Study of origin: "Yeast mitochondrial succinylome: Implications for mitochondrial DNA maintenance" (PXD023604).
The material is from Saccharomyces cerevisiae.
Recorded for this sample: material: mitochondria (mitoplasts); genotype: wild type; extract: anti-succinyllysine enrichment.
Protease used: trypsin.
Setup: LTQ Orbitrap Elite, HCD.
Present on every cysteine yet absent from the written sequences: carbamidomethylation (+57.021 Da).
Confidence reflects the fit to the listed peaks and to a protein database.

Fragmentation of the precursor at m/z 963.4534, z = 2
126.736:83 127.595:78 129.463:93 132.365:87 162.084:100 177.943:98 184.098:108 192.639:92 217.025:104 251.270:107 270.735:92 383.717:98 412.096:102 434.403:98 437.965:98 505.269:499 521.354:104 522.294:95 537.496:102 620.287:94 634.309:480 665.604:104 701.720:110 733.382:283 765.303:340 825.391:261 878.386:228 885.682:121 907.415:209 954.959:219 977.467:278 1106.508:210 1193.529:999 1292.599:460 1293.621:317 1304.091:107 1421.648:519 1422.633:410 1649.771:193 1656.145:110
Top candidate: IYK(succ)EVSEVIDDGESSR
Estimated confidence: almost certain
PTMs: succinylation on K3
Chemical formula: C81H128N20O34
Precursor error: +1.1 ppm
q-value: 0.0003
Fragment annotation: 765.303 = y7, 878.386 = y8 +I, 977.467 = y9 +V, 1106.508 = y10 +E, 1193.529 = y11 +S, 1292.599 = y12 +V, 1421.648 = y13 +E, 1649.771 = y14 +K(succ), 825.391 = y14(2+), 505.269 = b3 +IYK(succ), 634.309 = b4 +E, 733.382 = b5 +V, 954.959 = precursor-17(2+)